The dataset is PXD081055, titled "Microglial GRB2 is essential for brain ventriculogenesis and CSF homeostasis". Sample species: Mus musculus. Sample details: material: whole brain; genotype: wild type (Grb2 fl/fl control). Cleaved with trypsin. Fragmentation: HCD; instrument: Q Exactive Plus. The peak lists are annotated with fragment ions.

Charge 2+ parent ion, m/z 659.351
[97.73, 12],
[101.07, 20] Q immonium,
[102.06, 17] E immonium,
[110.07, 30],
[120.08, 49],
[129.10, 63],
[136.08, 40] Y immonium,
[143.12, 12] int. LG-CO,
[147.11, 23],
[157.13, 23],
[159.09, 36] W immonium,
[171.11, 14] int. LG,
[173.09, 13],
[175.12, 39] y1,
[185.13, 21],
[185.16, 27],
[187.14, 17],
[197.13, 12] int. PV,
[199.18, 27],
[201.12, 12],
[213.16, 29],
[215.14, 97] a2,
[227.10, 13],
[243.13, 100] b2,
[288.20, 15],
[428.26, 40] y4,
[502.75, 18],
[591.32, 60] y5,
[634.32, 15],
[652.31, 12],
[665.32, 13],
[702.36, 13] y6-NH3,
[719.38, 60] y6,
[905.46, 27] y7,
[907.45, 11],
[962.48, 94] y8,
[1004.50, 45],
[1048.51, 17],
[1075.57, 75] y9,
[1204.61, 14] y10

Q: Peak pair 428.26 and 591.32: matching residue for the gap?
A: Gap: 163.06 | Match: tyrosine (Y) | Residue mass: 163.06

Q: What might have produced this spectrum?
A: IELGWQYGPVR
Match confidence: 0.99

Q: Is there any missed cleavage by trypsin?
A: There are none.